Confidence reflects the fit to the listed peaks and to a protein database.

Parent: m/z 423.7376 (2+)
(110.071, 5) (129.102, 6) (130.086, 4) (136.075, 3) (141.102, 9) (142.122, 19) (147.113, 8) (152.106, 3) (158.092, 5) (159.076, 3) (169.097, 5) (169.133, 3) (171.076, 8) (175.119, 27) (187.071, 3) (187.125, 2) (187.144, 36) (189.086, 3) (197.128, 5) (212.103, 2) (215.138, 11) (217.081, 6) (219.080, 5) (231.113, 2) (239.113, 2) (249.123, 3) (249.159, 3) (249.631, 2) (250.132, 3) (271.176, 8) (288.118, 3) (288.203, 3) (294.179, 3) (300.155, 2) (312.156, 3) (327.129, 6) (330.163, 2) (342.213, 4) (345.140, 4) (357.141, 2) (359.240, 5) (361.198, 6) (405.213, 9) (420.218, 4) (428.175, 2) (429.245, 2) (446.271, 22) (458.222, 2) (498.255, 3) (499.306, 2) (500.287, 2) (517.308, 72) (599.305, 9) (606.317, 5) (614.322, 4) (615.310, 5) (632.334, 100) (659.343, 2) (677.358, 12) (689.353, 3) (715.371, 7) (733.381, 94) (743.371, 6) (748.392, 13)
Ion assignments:
175.119	y1 +R
288.203	y2 +L
359.240	y3 +A
446.271	y4 +S
517.308	y5 +A
632.334	y6 +D
733.381	y7 +T
215.138	b2 +IT
330.163	b3 +D
158.092	y1-17
271.176	y2-17
342.213	y3-17
429.245	y4-17
614.322	y6-18
615.310	y6-17
715.371	y7-18
197.128	b2-18
312.156	b3-18
187.144	a2
159.076	int(AS)
187.071	int(DA)
189.086	int(TD-28)
217.081	int(TD)
288.118	int(TDA)
345.140	int(DASA)
Rank 1: ITDASALR - 99%
Mods: none
Chemical formula: C35H63N11O13
Calculated mass: 845.4607 Da
Precursor mass error: -0.0 ppm
Bond coverage: 7 of 7
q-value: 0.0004
Order not shown by the fragments: none

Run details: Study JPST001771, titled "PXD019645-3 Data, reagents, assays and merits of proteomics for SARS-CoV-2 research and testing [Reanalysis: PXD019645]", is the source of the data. Experimental condition: material: cells. The protease here was trypsin. Data acquired on Orbitrap Fusion Lumos.